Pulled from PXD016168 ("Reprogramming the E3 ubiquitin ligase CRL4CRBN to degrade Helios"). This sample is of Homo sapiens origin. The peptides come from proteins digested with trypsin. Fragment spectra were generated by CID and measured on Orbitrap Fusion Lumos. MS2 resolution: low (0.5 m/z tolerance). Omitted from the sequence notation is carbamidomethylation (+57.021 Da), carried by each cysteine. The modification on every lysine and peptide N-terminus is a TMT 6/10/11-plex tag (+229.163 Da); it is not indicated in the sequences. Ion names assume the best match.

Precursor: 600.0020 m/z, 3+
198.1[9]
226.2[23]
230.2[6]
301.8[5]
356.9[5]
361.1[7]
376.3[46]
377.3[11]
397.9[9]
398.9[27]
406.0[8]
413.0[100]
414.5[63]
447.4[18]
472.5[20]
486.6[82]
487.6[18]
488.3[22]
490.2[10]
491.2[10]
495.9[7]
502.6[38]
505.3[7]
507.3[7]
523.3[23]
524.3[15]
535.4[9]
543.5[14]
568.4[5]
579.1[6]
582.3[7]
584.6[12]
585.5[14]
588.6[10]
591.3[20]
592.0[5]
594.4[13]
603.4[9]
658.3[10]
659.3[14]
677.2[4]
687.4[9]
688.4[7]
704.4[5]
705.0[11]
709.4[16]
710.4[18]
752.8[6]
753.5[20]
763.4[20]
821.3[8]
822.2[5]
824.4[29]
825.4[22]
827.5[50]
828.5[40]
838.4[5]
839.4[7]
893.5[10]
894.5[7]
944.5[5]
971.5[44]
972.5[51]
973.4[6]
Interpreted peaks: 301.8 [y3^2+], 376.3 [y1], 377.3 [y1 13C], 413.0 [b6^2+], 414.5 [b2 or y5^2+], 486.6 [b7^2+], 488.3 [y2-NH3 or y6^2+], 505.3 [y2], 543.5 [b3], 594.4 [precursor-H2O^3+], 687.4 [b5], 824.4 [b6], 827.5 [y5], 971.5 [b7]
Leading candidate: ALESGHFPQPEK
Confidence in the match: 99%
Competing matches: none found
PTMs: only the fixed ones
Elemental formula: C76[13C]8H130N18[15N]2O23
Precursor error: +0.8 ppm
Cleavages seen: 7 of 11
Protein: Separin (ESPL1, Q14674)
Taxon: Homo sapiens
Measured neutral mass: 1796.984 Da
Order not fixed by the main ion series: A1-E3, S4-G5, P8-Q9